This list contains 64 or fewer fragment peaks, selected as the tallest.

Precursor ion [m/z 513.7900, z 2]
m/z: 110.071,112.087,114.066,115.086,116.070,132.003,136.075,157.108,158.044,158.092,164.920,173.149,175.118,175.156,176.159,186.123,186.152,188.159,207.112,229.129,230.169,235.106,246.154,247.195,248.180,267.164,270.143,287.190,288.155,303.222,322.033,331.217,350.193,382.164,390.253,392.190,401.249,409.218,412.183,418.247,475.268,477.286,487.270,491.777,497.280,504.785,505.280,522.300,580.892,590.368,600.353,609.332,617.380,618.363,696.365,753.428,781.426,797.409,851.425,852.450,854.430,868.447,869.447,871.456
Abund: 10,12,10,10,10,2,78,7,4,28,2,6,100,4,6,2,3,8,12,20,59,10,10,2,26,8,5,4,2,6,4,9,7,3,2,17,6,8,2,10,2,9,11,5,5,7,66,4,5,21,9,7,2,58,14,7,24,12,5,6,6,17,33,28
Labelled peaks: {"175.118": "y1", "246.154": "y2", "409.218": "y3", "522.300": "y4", "609.332": "y5", "696.365": "y6", "331.217": "b1", "418.247": "b2", "505.280": "b3", "618.363": "b4", "781.426": "b5", "157.108": "y1-H2O", "158.092": "y1-NH3", "229.129": "y2-NH3", "392.190": "y3-NH3", "487.270": "b3-H2O", "600.353": "b4-H2O", "303.222": "a1", "390.253": "a2", "477.286": "a3", "590.368": "a4", "753.428": "a5", "504.785": "precursor-H2O++", "207.112": "internal YA-CO", "235.106": "internal YA", "270.143": "internal SSI-H2O", "288.155": "internal SSI", "112.087": "imm R-NH3", "136.075": "imm Y", "230.169": "tag ion"}
Peptide call: [TMT6plex]-TSSIYAR (99%)
PTMs: a TMT 6/10/11-plex tag on the N-terminus | Molecular formula: C42[13C]4H76N11[15N]O14 | Calculated monoisotopic mass: 1025.5708 Da | Precursor mass error: -5.3 ppm | Cleavages seen: 6 of 6 | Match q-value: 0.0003

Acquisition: Species of origin: Mus musculus. Sample conditions: material: CD4+ T cell blasts; extract: streptavidin affinity purification; mixed: p110δ-AviTag vs control pull-down, unstimulated vs TCR-stimulated. enzyme=trypsin. Spectra were recorded on Q Exactive Plus using HCD fragmentation.